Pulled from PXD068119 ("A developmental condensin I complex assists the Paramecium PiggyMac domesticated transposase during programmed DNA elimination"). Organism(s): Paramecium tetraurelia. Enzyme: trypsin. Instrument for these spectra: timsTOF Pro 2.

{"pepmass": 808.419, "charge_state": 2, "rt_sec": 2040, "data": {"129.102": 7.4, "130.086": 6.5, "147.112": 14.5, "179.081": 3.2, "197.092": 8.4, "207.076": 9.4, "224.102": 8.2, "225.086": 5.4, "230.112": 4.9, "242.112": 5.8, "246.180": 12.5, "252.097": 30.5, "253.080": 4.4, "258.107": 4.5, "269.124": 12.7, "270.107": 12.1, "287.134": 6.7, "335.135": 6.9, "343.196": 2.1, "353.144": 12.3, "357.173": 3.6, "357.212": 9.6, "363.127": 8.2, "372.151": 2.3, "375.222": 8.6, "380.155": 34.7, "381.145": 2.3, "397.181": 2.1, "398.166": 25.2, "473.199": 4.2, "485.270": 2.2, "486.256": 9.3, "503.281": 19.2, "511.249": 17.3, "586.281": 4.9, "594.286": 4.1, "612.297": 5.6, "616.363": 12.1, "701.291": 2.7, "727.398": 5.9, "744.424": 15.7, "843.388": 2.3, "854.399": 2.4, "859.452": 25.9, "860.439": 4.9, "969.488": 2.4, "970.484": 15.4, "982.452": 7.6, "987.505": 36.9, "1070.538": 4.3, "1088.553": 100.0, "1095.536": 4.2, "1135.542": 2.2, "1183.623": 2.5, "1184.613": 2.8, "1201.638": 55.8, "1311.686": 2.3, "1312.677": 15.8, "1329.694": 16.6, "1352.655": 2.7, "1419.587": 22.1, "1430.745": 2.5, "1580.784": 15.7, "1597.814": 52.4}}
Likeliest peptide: (cam)-QTQLTQDQIQEVK
Reliability: 45%
Observed mass: 1614.823 Da
Marked peaks: y1-18 at 129.102, y1-17 at 130.086, y1 at 147.112, int(TQ) at 230.112, y2 at 246.180, int(QE) at 258.107, b2-18 at 269.124, b2-17 at 270.107, b2 at 287.134, int(TQL) at 343.196, int(DQI) at 357.173, y3-18 at 357.212, int(QDQ) at 372.151, y3 at 375.222, b3-18 at 397.181, b3-17 at 398.166, int(TQDQ) at 473.199, y4-18 at 485.270, y4-17 at 486.256, y4 at 503.281, b4-17 at 511.249, b5-17 at 612.297, y5 at 616.363, y6-17 at 727.398, y6 at 744.424, b7-18 at 854.399, y7 at 859.452, y8-18 at 969.488, y8-17 at 970.484, b8-18 at 982.452, y8 at 987.505, y9-18 at 1070.538, y9 at 1088.553, b9-18 at 1095.536, y10-18 at 1183.623, y10-17 at 1184.613, y10 at 1201.638, y11-18 at 1311.686, y11-17 at 1312.677, y11 at 1329.694, y12 at 1430.745